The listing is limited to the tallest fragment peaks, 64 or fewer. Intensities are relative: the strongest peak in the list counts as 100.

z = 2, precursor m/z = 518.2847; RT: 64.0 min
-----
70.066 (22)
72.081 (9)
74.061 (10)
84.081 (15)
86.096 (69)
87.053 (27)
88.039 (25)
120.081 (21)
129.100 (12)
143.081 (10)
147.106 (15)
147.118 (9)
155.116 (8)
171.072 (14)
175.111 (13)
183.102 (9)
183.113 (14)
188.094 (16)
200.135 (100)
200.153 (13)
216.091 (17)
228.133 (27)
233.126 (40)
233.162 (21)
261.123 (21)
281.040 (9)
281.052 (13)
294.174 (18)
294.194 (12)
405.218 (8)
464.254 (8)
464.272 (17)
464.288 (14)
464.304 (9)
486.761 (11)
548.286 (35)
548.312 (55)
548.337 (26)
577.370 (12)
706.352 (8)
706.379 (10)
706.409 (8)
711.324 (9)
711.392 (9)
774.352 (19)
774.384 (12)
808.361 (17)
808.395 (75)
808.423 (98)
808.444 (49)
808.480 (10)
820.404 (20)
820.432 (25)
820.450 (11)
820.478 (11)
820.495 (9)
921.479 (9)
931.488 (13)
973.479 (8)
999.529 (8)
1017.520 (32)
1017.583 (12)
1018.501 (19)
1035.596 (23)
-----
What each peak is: y1 +K 147.118, y2 +F 294.174, y4 +GL 464.288, y5 +L 577.370, y6 +E 706.409, y7 +N 820.450, y8 +T 921.479, b2 +NT 216.091, y1-18 129.100, a1 87.053, imm T 74.061, imm K-17 84.081, imm L/I 86.096, imm F 120.081
Leading candidate: NTNELGLFK, probability 99%
PTMs: none | Theoretical neutral mass: 1034.5397 Da | Intensity explained: 19% | Backbone bonds with an ion: 7 of 8 | Protein match: Alanine--tRNA ligase (alaS, A5VIX7)

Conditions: Cleaved with trypsin. Instrument used: TripleTOF 5600.